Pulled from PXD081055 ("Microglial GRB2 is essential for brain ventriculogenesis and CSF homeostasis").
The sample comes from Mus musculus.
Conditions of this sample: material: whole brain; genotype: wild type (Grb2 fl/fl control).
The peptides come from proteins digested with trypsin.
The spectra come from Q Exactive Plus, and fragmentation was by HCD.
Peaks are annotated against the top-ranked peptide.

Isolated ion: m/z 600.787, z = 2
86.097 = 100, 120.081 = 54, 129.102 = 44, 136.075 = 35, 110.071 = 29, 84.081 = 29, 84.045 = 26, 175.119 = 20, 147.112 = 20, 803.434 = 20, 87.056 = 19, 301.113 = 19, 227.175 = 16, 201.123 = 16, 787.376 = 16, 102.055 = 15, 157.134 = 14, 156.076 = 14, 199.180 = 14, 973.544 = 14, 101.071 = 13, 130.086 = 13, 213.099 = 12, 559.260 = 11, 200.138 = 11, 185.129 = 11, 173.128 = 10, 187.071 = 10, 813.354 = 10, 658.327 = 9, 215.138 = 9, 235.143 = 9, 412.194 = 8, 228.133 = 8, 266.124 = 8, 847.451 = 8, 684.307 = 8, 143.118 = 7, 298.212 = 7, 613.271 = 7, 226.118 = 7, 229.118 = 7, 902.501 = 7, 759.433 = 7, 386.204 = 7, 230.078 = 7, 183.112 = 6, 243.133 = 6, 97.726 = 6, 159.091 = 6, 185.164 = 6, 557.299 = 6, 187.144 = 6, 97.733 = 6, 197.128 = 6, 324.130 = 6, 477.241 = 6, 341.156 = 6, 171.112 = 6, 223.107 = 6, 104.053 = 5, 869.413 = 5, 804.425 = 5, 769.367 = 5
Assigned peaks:
156.076,y1
213.099,y2
341.156,y3
412.194,y4
559.260,y5
658.327,y6
787.376,y7
187.071,b2
301.113,b3
324.130,y3-NH3
769.367,y7-H2O
84.045,E-H2O immonium
86.097,L/I immonium
87.056,N immonium
101.071,Q immonium
102.055,E immonium
110.071,H immonium
120.081,F immonium
Proposed sequence: ADNIEVFAQGH
Chance of being right: 99%
Share of listed intensity explained: 43%
Protein: Tripeptidyl-peptidase 2 (Tpp2, Q64514)
Location: 489-499
Species: Mus musculus
Precursor neutral mass: 1199.559 Da